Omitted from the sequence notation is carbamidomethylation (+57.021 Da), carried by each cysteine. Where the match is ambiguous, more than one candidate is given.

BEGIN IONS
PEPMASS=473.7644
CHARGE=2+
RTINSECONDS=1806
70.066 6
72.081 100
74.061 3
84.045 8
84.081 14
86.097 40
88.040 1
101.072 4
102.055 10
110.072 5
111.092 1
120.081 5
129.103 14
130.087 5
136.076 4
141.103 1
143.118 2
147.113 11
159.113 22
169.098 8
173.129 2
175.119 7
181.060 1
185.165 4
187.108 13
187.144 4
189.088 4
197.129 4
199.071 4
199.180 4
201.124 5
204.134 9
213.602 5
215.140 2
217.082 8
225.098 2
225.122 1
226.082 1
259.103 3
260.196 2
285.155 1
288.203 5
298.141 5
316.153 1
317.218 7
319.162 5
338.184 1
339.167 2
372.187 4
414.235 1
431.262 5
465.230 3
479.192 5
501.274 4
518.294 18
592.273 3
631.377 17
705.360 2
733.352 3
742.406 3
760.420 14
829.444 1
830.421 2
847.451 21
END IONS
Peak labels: 72.081 immonium V; 86.097 immonium L/I; 159.113 a2; 847.451 y8; 518.294 y5; 631.377 y6; 84.081 immonium K-17; 129.103 y1-18; 760.420 y7; 187.108 b2; 147.113 y1; 102.055 immonium E; 169.098 b2-18; 217.082 internal SE; 84.045 immonium E-18; 317.218 y3; 431.262 y4; 130.087 y1-17; 201.124 internal LS; 298.141 b3-18; 189.088 internal SE-28; 372.187 internal LSNG; 199.071 internal SE-18; 742.406 y7-18; 259.103 internal SNG; 173.129 internal LS-28; 260.196 y2; 830.421 y8-17; 285.155 internal NGL; 829.444 y8-18; 414.235 y4-17; 316.153 b3
Assignment: VSELSNGLK 0.99
Modified residues: none
Elemental formula: C40H71N11O15
Calculated mass: 945.5131 Da
Mass error: +1.2 ppm
Intensity explained: 77%
Organism: Dreissena polymorpha
Stretches of unproven order: none

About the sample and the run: The biological material was derived from Dreissena polymorpha. Digest: trypsin. Spectra were acquired on Q Exactive HF.